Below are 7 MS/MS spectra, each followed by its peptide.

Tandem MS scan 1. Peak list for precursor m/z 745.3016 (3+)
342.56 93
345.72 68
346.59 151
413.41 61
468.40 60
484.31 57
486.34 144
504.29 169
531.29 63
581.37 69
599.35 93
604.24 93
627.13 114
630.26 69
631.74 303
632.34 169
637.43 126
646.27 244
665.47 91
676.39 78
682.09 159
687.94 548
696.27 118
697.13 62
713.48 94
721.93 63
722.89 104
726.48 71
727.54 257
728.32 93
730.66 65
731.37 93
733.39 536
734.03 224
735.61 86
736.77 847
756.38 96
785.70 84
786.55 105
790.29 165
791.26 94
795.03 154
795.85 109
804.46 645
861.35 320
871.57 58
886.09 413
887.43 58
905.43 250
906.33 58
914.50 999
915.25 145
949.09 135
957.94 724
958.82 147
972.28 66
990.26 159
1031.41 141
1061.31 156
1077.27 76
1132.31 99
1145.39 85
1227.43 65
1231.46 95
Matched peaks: 646.27 y7, 733.39 y8, 790.29 y9, 905.43 y10, 1077.27 y12, 631.74 y14++, 696.27 y15++, 804.46 y17++, 886.09 y18++, 914.50 y19++, 957.94 y20++, 1031.41 y21++, 726.48 y22+++, 627.13 b6, 756.38 b7, 972.28 b9, 665.47 b13++, 722.89 b14++, 795.03 b16++, 887.43 y10-H2O, 949.09 y20-H2O++, 871.57 b18-H2O++, 791.26 y9 iso1, 906.33 y10 iso1
Peptide call: GDFSGYESEGKGDDGSGNEGGGR
Estimated confidence: very high, 99%

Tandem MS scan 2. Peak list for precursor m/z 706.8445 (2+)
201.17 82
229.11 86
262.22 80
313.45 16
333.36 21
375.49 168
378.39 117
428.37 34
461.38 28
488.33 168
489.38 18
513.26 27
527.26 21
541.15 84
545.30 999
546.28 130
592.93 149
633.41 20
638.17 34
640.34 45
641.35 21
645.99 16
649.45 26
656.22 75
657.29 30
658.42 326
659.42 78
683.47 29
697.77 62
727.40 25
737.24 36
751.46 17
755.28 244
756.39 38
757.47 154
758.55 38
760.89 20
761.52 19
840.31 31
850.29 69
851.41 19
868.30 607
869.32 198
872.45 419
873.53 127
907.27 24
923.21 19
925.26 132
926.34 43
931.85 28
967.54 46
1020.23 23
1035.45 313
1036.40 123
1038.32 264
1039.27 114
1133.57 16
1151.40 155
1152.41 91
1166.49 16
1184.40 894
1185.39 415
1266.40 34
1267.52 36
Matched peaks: 262.22 y2, 488.33 y4, 545.30 y5, 658.42 y6, 757.47 y7, 872.45 y8, 1035.45 y9, 1184.40 y10, 592.93 y10++, 649.45 y11++, 229.11 b2, 541.15 b4, 656.22 b5, 755.28 b6, 868.30 b7, 925.26 b8, 1038.32 b9, 1151.40 b10, 527.26 y5-H2O, 1166.49 y10-H2O, 638.17 b5-H2O, 737.24 b6-H2O, 850.29 b7-H2O, 907.27 b8-H2O, 1133.57 b10-H2O, 201.17 a2, 513.26 a4, 840.31 a7, 697.77 precursor-H2O++, 489.38 y4 iso1, 546.28 y5 iso1, 657.29 b5 iso1, 659.42 y6 iso1, 756.39 b6 iso1, 758.55 y7 iso1, 851.41 b7-H2O iso1, 869.32 b7 iso1, 873.53 y8 iso1, 926.34 b8 iso1, 1036.40 y9 iso1, 1039.27 b9 iso1, 1152.41 b10 iso1, 1185.39 y10 iso1
Peptide call: DIC(+45.99)YDVLGLLDK
Estimated confidence: very high, 99%

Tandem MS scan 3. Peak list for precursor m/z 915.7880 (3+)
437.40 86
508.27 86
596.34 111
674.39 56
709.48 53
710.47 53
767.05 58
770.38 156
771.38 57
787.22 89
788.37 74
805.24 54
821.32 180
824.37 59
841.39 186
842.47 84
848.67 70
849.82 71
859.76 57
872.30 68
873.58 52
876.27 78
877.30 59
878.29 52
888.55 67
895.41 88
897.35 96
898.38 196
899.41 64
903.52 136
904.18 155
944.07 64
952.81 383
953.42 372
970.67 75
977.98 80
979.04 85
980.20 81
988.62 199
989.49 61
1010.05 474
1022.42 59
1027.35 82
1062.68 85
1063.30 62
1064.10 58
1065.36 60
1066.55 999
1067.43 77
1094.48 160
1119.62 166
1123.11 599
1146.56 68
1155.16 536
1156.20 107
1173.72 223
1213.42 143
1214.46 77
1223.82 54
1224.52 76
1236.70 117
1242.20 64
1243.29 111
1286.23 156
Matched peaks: 437.40 y3, 508.27 y4, 770.38 y6, 1027.35 y9, 1213.42 y11, 904.18 y16++, 1010.05 y18++, 1066.55 y19++, 1123.11 y20++, 1173.72 y21++, 767.05 b14++, 988.62 b19++, 1119.62 b21++, 1155.16 b22++, 1236.70 b23++, 1286.23 b24++, 596.34 b6-H2O, 841.39 y7 or b8, 895.41 y8-NH3 or y16-H2O++, 952.81 y17++ or b18++, 771.38 y6 iso1, 1214.46 y11 iso1
Peptide call: AINTTILNPNVHMLGEDAAC(+45.99)IAYVR
Estimated confidence: very high, 99%

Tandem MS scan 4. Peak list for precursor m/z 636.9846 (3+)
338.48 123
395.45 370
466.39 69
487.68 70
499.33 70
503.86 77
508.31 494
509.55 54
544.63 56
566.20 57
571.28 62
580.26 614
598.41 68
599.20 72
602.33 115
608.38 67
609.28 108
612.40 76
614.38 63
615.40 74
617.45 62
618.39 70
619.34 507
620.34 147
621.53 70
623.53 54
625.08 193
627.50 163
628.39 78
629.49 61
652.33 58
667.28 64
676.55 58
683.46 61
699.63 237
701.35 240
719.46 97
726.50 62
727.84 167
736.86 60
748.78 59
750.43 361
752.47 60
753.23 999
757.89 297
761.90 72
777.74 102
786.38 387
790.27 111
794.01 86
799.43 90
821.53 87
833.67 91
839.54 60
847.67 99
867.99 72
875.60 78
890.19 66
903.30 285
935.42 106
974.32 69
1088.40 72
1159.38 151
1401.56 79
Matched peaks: 338.48 y2, 395.45 y3, 508.31 y4, 750.43 y6, 821.53 y7, 935.42 y8, 503.86 y9++, 719.46 b6, 790.27 b7, 903.30 b8, 974.32 b9, 487.68 b9++, 1088.40 b10, 1159.38 b11, 580.26 b11++, 1401.56 b13, 757.89 b14++, 786.38 b15++, 867.99 b16++, 619.34 y5-H2O, 571.28 b11-H2O++, 701.35 b13++ or b6-H2O, 620.34 y5-H2O iso1
Peptide call: LTEMDEAIANALELGYR
Estimated confidence: very high, 99%

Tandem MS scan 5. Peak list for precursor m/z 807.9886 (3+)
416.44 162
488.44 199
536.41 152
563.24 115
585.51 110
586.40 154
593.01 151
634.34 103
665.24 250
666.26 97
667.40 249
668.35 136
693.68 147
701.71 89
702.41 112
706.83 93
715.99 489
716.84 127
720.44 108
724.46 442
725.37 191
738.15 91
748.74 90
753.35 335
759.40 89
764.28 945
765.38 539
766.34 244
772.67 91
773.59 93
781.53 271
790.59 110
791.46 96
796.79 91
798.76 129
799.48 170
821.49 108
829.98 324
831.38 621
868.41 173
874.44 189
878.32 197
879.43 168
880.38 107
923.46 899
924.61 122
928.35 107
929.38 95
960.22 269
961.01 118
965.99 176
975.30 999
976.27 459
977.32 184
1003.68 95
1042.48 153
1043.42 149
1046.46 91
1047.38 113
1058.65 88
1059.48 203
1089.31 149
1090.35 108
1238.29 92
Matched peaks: 764.28 y7, 878.32 y8, 975.30 y9, 665.24 b5, 724.46 b11++, 829.98 b13++, 536.41 b8++ or y10-H2O++, 667.40 b10++ or y12-H2O++, 666.26 b5 iso1, 765.38 y7 iso1, 976.27 y9 iso1
Peptide call: C(+45.99)RPFDKYDLC(+45.99)NPNPC(+45.99)GENAK
Estimated confidence: high, 90%

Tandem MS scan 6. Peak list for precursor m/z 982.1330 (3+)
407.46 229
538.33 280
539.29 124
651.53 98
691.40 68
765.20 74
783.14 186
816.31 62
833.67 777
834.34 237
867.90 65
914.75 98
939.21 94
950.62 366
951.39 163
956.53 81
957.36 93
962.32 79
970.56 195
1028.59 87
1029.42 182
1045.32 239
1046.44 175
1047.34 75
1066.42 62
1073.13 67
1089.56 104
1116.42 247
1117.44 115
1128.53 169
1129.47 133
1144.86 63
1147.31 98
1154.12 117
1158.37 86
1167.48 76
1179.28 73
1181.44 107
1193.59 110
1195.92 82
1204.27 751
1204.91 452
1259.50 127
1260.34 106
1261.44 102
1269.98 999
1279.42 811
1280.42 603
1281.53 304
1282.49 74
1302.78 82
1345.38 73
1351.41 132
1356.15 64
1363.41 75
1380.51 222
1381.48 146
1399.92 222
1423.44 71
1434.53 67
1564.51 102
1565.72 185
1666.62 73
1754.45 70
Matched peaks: 538.33 y4, 1029.42 y8, 833.67 y14++, 914.75 y15++, 950.62 y16++, 1181.44 y20++, 1045.32 b9, 1116.42 b10, 1279.42 b11, 1066.42 b19++, 1147.31 b20++, 1204.27 b21++, 1269.98 b22++, 1399.92 b24++, 957.36 b8-NH3, 867.90 b16-H2O++, 783.14 y13++ or b14++, 1380.51 y11 or b12, 1564.51 y13 or b14, 539.29 y4 iso1, 1046.44 b9 iso1, 1117.44 b10 iso1, 1280.42 b11 iso1
Peptide call: LIDEIC(+45.99)QIAAYTPSSTYSQYIMPYK
Estimated confidence: high, 90%

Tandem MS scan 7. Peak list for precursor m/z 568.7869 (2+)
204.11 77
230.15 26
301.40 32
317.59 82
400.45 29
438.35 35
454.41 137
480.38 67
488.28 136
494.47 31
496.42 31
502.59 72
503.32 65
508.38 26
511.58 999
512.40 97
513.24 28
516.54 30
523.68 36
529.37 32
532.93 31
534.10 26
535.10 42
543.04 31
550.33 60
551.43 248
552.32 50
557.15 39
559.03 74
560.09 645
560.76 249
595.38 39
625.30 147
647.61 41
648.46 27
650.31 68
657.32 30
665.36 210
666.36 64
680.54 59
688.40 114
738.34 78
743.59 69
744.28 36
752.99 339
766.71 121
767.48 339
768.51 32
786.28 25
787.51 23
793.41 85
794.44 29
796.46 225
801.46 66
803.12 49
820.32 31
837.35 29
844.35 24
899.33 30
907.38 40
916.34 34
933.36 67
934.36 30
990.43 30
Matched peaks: 204.11 y2, 480.38 y4, 551.43 y5, 665.36 y6, 793.41 y7, 907.38 y8, 454.41 y8++, 511.58 y9++, 230.15 b2, 657.32 b6, 820.32 b7, 933.36 b8, 990.43 b9, 916.34 b8-NH3, 560.09 precursor-H2O++, 560.76 precursor-NH3++, 552.32 y5 iso1, 666.36 y6 iso1, 794.44 y7 iso1, 934.36 b8 iso1
Peptide call: DNNKNAYLGK
Estimated confidence: very high, 99%

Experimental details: Sample organism: Bemisia tabaci. Conditions of this sample: material: whole adult insects; medium: cotton seedlings. Peptides were generated by digestion with trypsin. Acquisition instrument: LTQ Orbitrap Velos. Expect fragment mass errors of up to 0.5 m/z.